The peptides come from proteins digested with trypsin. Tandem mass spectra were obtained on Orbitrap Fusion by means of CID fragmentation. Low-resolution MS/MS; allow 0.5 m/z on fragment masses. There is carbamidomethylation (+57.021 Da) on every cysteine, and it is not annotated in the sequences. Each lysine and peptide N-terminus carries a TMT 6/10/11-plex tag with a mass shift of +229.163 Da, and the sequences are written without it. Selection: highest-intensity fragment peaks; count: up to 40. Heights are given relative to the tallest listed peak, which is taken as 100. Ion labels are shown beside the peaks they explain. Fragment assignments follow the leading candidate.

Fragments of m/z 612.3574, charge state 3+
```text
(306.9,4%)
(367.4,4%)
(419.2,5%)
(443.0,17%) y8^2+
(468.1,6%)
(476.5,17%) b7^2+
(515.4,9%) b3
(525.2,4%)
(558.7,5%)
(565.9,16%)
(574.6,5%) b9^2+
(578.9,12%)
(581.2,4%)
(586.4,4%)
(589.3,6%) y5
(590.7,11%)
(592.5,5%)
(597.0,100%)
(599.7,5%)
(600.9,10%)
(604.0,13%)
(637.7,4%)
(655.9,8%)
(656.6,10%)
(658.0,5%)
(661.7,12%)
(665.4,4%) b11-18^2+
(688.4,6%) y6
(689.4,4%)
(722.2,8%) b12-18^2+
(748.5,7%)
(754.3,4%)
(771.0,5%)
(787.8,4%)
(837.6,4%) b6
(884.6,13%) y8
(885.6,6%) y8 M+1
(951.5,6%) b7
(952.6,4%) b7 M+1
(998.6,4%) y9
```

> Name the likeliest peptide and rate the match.
EVGPPQNPVVTIISR
P(correct): 99%

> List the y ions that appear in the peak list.
y5, y6, y8 and y9.

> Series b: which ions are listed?
b3, b6, b7 and b9.